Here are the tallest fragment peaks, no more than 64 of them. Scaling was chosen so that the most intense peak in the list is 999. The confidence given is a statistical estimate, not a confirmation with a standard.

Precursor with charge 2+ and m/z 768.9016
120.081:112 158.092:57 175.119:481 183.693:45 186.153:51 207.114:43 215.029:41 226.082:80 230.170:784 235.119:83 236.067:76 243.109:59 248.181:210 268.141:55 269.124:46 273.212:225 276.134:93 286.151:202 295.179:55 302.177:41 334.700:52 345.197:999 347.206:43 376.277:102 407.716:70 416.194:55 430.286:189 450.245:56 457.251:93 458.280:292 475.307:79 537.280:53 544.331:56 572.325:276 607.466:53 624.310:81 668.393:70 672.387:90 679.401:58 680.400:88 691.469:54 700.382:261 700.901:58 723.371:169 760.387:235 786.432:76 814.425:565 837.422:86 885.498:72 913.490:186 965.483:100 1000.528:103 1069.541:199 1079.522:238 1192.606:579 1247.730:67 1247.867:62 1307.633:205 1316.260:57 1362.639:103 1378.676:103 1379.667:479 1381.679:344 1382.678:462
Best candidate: (tmt)-DLNQNVSSFQR, probability 99%
Molecular formula: C62[13C]4H106N19[15N]O22
Mass error: -0.6 ppm
Matched intensity: 64%
Bonds covered: 9 of 10
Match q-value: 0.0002
Protein: V-type proton ATPase 116 kDa subunit a 2 (ATP6V0A2, Q9Y487)
Taxon: Homo sapiens
Precursor neutral mass: 1535.789 Da
Annotated peaks: 175.119 is y_1, 450.245 is y_3, 537.280 is y_4, 624.310 is y_5, 723.371 is y_6, 837.422 is y_7, 965.483 is y_8, 1079.522 is y_9, 1192.606 is y_10, 345.197 is b_1, 458.280 is b_2, 572.325 is b_3, 700.382 is b_4, 814.425 is b_5, 913.490 is b_6, 1000.528 is b_7, 158.092 is y_1-NH3, 286.151 is y_2-NH3, 1069.541 is b_8-H2O, 430.286 is a_2, 544.331 is a_3, 672.387 is a_4, 786.432 is a_5, 885.498 is a_6, 760.387 is precursor-NH3^2, 243.109 is internal NQ, 276.134 is internal FQ, 120.081 is Imm-F, 230.170 is tag ion

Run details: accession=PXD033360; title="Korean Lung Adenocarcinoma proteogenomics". This one is from Homo sapiens. Conditions of this sample: material: lung tissue; clinical group: never-smoker lung adenocarcinoma without EGFR or ALK alteration; extract: tryptic peptides, high-pH reversed-phase fraction, global proteome; fraction: 10. Peptides were generated by digestion with trypsin. Acquisition details: instrument Q Exactive, fragmentation HCD.